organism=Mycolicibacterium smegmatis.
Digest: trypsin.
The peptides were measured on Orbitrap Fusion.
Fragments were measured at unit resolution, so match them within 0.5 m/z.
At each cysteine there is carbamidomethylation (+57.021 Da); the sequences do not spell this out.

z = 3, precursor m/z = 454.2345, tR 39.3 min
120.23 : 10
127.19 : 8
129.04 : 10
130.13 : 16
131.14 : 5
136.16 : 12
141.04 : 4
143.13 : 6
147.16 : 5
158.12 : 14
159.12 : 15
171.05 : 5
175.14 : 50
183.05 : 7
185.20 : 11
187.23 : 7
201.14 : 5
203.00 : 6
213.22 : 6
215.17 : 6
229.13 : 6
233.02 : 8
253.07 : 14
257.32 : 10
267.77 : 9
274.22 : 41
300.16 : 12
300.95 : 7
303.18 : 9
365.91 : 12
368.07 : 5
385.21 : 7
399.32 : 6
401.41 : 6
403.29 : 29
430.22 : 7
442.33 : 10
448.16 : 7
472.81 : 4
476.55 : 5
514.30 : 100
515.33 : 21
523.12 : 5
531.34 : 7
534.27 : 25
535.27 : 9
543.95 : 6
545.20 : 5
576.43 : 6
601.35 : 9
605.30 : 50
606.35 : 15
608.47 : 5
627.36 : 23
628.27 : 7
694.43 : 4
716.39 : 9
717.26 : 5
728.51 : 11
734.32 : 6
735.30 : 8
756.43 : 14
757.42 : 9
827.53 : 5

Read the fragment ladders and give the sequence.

The uncharged mass of the precursor at m/z 454.2345 (3+) is 1359.682 Da.

From the C-terminus, the y series, with water plus one proton (19.018) as its origin:
y1 175.14: +156.12 = R
y2 274.22: +99.08 = V
y3 403.29: +129.07 = E
y4 534.27: +130.98 = M
y5 605.30: +71.03 = A
y6 734.32: +129.02 = E
MH+ minus the last y ion: 626.37 = an unassigned stretch

For the b series, read from the N-terminus and start from a proton (1.007):
b(n) 399.32: +398.31 = an unassigned stretch
b(n) 514.30: +114.98 = D
b(n) 627.36: +113.06 = L/I
b(n) 756.43: +129.07 = E
b(n) 827.53: +71.10 = A

Putting the steps together: <398.31>DLEAMEVR. This is not a full sequence. Read L as L or I.

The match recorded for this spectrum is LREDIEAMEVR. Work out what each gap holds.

LRE accounts for the 398.31 gap (calc. 398.228).
Whole peptide: calculated 1359.682 Da, measured 1359.682.

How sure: 0.99
Explained peaks: y1-NH3 = 158.12 | y1 = 175.14 | y4 2+ = 267.77 | y2 = 274.22 | y5 2+ = 303.18 | y3-H2O = 385.21 | b3 = 399.32 | y3 = 403.29 | b4 = 514.30 | b4 13C = 515.33 | y4 = 534.27 | y4 13C = 535.27 | y5 = 605.30 | y5 13C = 606.35 | b5 = 627.36 | b5 13C = 628.27 | y6-H2O = 716.39 | y6-H2O 13C = 717.26 | y6 = 734.32 | b6 = 756.43 | b6 13C = 757.42 | b7 = 827.53